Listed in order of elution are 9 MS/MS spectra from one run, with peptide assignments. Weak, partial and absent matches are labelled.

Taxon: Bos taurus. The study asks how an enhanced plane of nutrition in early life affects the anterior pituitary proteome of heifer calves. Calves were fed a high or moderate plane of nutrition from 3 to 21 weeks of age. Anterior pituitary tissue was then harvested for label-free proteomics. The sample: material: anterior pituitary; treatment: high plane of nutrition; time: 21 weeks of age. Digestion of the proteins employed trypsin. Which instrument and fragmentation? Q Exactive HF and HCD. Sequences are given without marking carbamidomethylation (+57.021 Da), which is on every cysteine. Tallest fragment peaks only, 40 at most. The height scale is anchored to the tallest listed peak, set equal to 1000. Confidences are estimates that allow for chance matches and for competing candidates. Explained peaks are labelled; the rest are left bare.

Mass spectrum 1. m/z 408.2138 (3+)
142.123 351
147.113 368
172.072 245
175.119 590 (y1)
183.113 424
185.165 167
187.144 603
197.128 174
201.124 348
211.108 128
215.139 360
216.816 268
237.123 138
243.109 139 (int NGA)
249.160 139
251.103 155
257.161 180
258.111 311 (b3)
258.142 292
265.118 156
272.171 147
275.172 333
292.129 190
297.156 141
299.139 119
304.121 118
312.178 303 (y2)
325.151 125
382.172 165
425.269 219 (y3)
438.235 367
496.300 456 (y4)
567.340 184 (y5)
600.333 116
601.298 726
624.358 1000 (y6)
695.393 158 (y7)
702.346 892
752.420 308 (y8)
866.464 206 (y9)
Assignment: GAEVNGAGAALHR (confidence 0.99)
Formula: C50H83N19O17; Bond coverage: 10 of 12

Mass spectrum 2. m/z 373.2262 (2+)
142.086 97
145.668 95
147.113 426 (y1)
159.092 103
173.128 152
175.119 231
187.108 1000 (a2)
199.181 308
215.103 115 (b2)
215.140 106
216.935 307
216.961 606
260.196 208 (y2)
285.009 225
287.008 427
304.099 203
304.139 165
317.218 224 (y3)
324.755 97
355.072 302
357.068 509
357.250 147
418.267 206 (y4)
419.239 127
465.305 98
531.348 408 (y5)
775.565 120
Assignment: DVITGLK (confidence 0.95)
Formula: C33H60N8O11; Bond coverage: 5 of 6

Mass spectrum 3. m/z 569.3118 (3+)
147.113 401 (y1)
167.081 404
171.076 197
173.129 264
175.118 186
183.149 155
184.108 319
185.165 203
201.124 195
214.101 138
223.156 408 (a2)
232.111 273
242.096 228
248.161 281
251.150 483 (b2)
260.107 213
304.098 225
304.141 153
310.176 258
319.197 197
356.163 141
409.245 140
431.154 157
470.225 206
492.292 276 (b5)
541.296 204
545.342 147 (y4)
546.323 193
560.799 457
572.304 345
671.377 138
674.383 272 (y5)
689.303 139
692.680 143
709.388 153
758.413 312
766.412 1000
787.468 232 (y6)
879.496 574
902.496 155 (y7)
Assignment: HLLAGPNTDLEELRK (confidence 0.99)
Formula: C74H124N22O24; Bond coverage: 7 of 14
Likely co-fragmented peptide: QMIGYNLATK, 2+, precursor 569.80. Ions: y2 248.161, b2 260.107, y3 319.197, y5 546.323, y6 709.388, y7 766.412, y8 879.496

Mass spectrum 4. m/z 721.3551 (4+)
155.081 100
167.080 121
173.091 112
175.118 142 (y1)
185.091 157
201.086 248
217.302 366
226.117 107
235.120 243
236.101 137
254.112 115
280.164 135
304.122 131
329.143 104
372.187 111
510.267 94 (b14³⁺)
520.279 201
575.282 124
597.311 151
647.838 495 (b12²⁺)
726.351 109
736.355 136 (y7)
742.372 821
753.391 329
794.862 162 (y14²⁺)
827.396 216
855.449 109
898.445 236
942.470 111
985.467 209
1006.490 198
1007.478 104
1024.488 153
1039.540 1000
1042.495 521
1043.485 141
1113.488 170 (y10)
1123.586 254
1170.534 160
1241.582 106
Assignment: RRVPVSQPGMADPHQLFDDTSSAQSR (confidence 0.60)
Likely co-fragmented peptide: DKPQANVPSSVPSLPAGSGPEK, 3+, precursor 721.37. Ions: y8 742.372, b7 753.391, y9 855.449, y11 1039.540

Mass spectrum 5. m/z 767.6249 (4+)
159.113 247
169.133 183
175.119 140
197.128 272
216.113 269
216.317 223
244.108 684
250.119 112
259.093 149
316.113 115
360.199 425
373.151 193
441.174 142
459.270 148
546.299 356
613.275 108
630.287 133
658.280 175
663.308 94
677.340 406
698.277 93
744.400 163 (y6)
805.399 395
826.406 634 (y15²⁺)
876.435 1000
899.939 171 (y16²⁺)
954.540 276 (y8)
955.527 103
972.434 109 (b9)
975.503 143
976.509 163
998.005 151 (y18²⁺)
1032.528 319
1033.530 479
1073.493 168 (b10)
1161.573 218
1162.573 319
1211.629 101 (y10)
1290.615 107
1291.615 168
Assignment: ACKPDLSAETPVFPGNGDEQPLTENPRK (confidence 0.90)
Formula: C131H207N37O46S; Bond coverage: 7 of 27
Likely co-fragmented peptide: GWEEGVAQMSVGQR, 2+, precursor 767.36. Ions: y1 175.119, b2 244.108, y3 360.199, b3 373.151, y4 459.270, y5 546.299, b6 658.280, y6 677.340, y7 805.399, y8 876.435, y9 975.503, y10 1032.528, y11 1161.573, y12 1290.615

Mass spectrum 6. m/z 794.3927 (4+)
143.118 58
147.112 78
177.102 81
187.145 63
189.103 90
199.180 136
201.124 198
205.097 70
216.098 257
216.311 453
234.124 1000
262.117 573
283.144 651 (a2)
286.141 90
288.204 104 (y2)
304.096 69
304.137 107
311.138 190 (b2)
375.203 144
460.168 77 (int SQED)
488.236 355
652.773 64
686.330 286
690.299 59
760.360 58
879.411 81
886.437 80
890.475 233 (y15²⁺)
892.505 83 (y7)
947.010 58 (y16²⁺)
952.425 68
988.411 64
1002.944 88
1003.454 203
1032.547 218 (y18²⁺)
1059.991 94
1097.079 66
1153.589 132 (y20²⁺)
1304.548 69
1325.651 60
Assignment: YFSQEDVNQGNIMYRPPTAAPHLQEIR (confidence 0.90)
Formula: C140H212N40O43S; Bond coverage: 7 of 26

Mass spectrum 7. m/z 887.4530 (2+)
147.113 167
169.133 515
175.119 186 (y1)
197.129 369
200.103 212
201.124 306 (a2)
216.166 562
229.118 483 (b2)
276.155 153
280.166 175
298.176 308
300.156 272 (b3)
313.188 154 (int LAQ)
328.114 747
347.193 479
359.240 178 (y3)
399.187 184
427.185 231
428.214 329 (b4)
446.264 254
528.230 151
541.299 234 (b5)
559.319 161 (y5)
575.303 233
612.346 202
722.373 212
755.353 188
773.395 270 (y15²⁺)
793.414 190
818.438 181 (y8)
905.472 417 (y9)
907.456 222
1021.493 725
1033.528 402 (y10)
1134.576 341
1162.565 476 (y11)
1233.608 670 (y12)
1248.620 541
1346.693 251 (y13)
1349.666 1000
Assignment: DLAQLAEQSSTAAELAR (confidence 0.99)
Formula: C73H124N22O29; Bond coverage: 11 of 16
Likely co-fragmented peptide: DDPVTNLNNAFEVAEK, 2+, precursor 888.43. Ions: y1 147.113, y2 276.155, b3 328.114, y3 347.193, b4 427.185, y4 446.264, b5 528.230, y5 575.303, y6 722.373, b7 755.353, y7 793.414, y8 907.456, y9 1021.493, y10 1134.576, y11 1248.620, y12 1349.666

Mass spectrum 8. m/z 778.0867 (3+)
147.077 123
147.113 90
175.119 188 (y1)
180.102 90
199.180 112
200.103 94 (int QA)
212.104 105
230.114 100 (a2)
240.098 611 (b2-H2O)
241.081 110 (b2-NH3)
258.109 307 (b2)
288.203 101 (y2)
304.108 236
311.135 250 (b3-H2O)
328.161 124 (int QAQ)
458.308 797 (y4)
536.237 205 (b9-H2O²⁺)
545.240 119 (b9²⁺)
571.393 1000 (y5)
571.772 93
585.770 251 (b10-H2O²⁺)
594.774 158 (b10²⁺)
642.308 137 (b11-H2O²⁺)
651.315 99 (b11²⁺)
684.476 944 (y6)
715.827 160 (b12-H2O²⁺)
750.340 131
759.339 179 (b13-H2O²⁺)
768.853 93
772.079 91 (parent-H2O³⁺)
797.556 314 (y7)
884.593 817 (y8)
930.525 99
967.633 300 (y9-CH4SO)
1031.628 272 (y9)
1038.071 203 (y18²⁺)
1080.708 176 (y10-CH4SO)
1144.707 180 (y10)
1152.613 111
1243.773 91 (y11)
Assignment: EQAQQTHHEVLM(+15.99)SLILGLLR (confidence 0.99)
Formula: C101H170N30O31S; Bond coverage: 11 of 19

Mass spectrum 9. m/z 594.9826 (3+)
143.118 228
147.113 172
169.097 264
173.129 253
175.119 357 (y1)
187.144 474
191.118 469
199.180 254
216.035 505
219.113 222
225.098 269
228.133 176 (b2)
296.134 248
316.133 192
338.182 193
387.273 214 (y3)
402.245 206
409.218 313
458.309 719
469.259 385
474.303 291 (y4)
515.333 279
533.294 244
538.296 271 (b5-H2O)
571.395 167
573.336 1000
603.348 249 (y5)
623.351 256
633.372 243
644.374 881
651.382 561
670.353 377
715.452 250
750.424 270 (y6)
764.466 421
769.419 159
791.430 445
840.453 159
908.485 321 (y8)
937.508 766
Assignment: VQSLQATFGTFESLVR (confidence 0.90)
Formula: C80H127N21O25; Bond coverage: 7 of 15
Likely co-fragmented peptide: LLSHSLLVTLASHLPSDFTPAVHASLDK, 5+, precursor 594.73. Ions: y1 147.113, y5 533.294, b6 651.382, y6 670.353, b7 764.466, y7 769.419, y8 840.453, y9 937.508